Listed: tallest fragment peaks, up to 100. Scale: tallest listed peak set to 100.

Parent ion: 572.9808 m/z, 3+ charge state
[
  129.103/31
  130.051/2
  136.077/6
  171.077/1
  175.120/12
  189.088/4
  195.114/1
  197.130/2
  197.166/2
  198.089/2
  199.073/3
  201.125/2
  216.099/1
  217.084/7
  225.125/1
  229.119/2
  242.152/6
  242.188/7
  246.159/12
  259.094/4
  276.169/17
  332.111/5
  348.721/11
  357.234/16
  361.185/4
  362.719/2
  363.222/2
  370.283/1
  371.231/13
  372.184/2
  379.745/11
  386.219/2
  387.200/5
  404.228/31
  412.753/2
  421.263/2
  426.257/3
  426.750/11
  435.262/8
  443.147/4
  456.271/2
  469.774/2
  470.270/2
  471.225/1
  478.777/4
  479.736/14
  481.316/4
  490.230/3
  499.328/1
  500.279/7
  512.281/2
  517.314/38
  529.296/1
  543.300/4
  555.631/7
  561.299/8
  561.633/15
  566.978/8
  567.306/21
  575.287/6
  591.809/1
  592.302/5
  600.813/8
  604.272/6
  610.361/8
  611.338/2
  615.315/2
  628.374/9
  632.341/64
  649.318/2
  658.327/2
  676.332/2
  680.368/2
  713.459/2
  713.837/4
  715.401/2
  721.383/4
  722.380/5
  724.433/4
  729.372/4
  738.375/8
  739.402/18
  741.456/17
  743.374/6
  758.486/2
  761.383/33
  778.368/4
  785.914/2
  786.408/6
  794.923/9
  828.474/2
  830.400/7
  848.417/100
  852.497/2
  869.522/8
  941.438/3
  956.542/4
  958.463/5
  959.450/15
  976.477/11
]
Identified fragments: {"y1": 175.120, "internal-SE-28": 189.088, "internal-QS-18": 198.089, "internal-SE-18": 199.073, "internal-DL-28": 201.125, "internal-QS": 216.099, "internal-SE": 217.084, "internal-DL": 229.119, "internal-LQ": 242.152, "b2": 242.188, "internal-EE": 259.094, "y2": 276.169, "internal-SED": 332.111, "b6-17^2+": 362.719, "b3": 370.283, "b6^2+": 371.231, "y3-18": 386.219, "y3-17": 387.200, "y3": 404.228, "b7-18^2+": 426.257, "b7-17^2+": 426.750, "b7^2+": 435.262, "b8-18^2+": 469.774, "b8-17^2+": 470.270, "b8^2+": 478.777, "y8-18^2+": 479.736, "b4-18": 481.316, "b4": 499.328, "y4": 517.314, "b9^2+": 543.300, "precursor-18^3+": 566.978, "precursor-17^3+": 567.306, "b10-18^2+": 591.809, "b10-17^2+": 592.302, "b10^2+": 600.813, "b5-18": 610.361, "b5-17": 611.338, "y5-17": 615.315, "b5": 628.374, "y5": 632.341, "a6": 713.459, "b12^2+": 721.383, "b6-17": 724.433, "y12-18^2+": 729.372, "y12^2+": 738.375, "b6": 741.456, "y6-18": 743.374, "y6": 761.383, "y13-18^2+": 785.914, "y13-17^2+": 786.408, "y13^2+": 794.923, "y7-18": 830.400, "y7": 848.417, "b7-17": 852.497, "b7": 869.522, "b8": 956.542, "y8-18": 958.463, "y8-17": 959.450, "y8": 976.477}
Proposed peptide: KLKEELQSEDLQTR
Confidence: 0.99
Calculated monoisotopic mass: 1715.9054 Da; Mass error: +8.8 ppm; Cleavages seen: 13 of 13; Species: Homo sapiens; Precursor neutral mass: 1715.921 Da

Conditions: The sample was obtained from Homo sapiens. The spectra were recorded with HCD fragmentation.